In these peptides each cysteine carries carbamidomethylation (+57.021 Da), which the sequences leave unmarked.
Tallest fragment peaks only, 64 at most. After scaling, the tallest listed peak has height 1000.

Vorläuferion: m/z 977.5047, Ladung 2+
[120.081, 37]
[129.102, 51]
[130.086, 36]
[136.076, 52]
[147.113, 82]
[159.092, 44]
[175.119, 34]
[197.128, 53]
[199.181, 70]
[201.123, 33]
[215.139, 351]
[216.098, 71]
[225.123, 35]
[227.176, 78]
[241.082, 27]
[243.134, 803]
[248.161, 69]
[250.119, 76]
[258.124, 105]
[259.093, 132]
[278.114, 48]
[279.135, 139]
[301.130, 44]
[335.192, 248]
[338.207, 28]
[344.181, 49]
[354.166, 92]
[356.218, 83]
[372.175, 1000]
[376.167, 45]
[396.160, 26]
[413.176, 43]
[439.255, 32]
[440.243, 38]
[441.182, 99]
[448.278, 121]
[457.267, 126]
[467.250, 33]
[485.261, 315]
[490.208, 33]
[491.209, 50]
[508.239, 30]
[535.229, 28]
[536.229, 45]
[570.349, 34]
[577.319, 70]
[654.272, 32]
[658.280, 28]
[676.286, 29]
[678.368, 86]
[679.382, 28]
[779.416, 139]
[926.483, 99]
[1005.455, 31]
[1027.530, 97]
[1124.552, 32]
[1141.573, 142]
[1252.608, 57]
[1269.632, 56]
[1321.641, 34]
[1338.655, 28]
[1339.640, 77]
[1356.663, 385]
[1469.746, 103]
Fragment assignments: [(120.081, "imm. F"), (129.102, "y1-H2O"), (130.086, "y1-NH3"), (147.113, "y1"), (199.181, "internal LI-CO"), (201.123, "internal IS"), (215.139, "a2"), (216.098, "internal SQ"), (225.123, "b2-H2O"), (227.176, "internal LI"), (241.082, "internal EE-H2O"), (243.134, "b2"), (248.161, "y2"), (259.093, "internal EE"), (335.192, "y3"), (338.207, "internal ELI-H2O"), (344.181, "a3"), (354.166, "b3-H2O"), (356.218, "internal ELI"), (372.175, "b3"), (448.278, "y4"), (457.267, "a4"), (467.250, "b4-H2O"), (485.261, "b4"), (577.319, "y5"), (678.368, "y6"), (779.416, "y7"), (926.483, "y8"), (1027.530, "y9"), (1124.552, "y10-NH3"), (1141.573, "y10"), (1252.608, "y11-NH3"), (1269.632, "y11"), (1338.655, "y12-H2O"), (1339.640, "y12-NH3"), (1356.663, "y12"), (1469.746, "y13")]
Call: LEELISQNTFTTEISTK - 99%
Calculated mass: 1952.9943 Da
Share of listed intensity explained: 81%
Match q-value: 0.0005
Order taken from the database: L1-E2

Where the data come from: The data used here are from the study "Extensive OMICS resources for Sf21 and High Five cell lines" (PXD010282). Organisms in this study: Spodoptera frugiperda and Trichoplusia ni. The sample: strain: Sf21; material: cells; extract: tryptic peptides, high pH reversed-phase prefractionated; method: MaxQuant Andromeda peak list, HCD FTMS. Peptides were produced with trypsin as the protease. The peak lists were processed by MaxQuant, which moves fragments of known charge to their 1+ m/z.